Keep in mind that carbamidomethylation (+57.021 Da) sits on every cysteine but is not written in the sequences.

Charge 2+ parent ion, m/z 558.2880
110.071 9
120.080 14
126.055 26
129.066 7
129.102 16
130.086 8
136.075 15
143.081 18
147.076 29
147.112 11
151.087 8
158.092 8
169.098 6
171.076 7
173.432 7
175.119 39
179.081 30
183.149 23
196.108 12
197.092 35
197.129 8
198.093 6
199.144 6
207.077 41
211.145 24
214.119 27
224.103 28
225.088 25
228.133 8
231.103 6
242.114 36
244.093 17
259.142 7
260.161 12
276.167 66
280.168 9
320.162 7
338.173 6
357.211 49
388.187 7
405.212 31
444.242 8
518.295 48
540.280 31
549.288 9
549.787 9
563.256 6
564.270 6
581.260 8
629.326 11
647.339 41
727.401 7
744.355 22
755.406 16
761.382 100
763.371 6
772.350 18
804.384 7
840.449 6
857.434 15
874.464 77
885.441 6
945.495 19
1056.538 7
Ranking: {"(+42.01)-QALNEIETR": "probable"}
PTMs: acetylation on the N-terminus | Molecular formula: C46H78N14O18 | Bonds covered: 8 of 8 | Species: Mus musculus
Assignments:
| m/z | ion |
|---|---|
| 143.081 | a1 |
| 158.092 | y1-NH3 |
| 171.076 | b1 |
| 175.119 | y1 |
| 214.119 | a2 |
| 224.103 | b2-H2O |
| 225.088 | b2-NH3 |
| 228.133 | int LN |
| 242.114 | b2 |
| 244.093 | int NE |
| 259.142 | y2-NH3 |
| 276.167 | y2 |
| 338.173 | b3-NH3 |
| 388.187 | y3-NH3 |
| 405.212 | y3 |
| 518.295 | y4 |
| 549.288 | parent-H2O 2+ |
| 549.787 | parent-H2O 2+ M+1 |
| 581.260 | b5-NH3 |
| 629.326 | y5-H2O |
| 647.339 | y5 |
| 744.355 | y6-NH3 |
| 761.382 | y6 |
| 857.434 | y7-NH3 |
| 874.464 | y7 |
| 945.495 | y8 |

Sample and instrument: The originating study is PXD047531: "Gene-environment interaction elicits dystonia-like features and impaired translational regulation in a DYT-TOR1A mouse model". The analysed material came from Mus musculus. The sample: material: cerebral cortex; treatment: naive (no nerve injury); fraction: 5. Proteolytic enzyme: trypsin. Fragment spectra were generated by HCD and measured on Orbitrap Fusion.